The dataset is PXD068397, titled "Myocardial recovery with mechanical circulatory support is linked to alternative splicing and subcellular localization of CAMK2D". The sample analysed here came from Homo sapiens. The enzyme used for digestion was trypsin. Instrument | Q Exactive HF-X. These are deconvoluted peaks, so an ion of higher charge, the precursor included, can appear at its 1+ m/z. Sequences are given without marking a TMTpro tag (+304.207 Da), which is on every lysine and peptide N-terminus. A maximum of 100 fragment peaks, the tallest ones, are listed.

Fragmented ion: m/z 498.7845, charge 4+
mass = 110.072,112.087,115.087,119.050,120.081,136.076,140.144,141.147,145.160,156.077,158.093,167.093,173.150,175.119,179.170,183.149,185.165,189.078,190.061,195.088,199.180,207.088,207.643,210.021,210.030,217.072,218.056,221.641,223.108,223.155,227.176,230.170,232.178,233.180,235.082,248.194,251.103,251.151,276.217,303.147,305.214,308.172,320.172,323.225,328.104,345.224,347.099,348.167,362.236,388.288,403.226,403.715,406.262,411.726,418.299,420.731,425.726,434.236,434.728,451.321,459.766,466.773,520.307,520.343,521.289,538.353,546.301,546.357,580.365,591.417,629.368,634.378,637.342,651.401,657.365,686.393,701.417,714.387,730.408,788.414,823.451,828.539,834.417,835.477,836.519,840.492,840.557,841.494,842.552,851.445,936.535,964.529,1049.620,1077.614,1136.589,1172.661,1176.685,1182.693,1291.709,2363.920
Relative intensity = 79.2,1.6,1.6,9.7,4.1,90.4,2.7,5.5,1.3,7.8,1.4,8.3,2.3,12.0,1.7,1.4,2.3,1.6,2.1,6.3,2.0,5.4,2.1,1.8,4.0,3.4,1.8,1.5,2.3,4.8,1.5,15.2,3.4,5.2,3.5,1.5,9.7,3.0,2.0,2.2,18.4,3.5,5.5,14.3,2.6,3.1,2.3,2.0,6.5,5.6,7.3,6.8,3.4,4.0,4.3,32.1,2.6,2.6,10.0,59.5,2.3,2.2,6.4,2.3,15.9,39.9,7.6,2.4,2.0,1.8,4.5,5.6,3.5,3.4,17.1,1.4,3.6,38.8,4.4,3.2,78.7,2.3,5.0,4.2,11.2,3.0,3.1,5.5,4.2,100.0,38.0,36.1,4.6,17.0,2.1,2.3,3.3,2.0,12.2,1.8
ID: TNHGHILVDYSK, probability 0.99
Modifications: only the fixed ones
Molecular formula: C77[13C]14H144N20[15N]4O25
Mass error: +0.2 ppm
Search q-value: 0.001
Protein match: Glucose-6-phosphate isomerase (GPI, P06744)
Measured neutral mass: 1991.109 Da
Peptide ends: one end was not made by the enzyme
Residues the ladder does not order: none
Ions assigned:
mz,ion
110.072,imm. H
136.076,imm. Y
167.093,internal HG-CO
195.088,internal HG
199.180,internal IL-CO
223.108,internal YS-CO
223.155,internal HI-CO
227.176,internal IL
251.103,internal YS
251.151,internal HI
305.214,intact tag
308.172,internal GHI
406.262,b1
451.321,y1
520.307,b2
520.343,y2-H2O
538.353,y2
629.368,a3
657.365,b3
686.393,a4
701.417,y3
714.387,b4
823.451,a5
834.417,b5-NH3
851.445,b5
936.535,a6
964.529,b6
1049.620,a7
1077.614,b7
1176.685,b8
1291.709,b9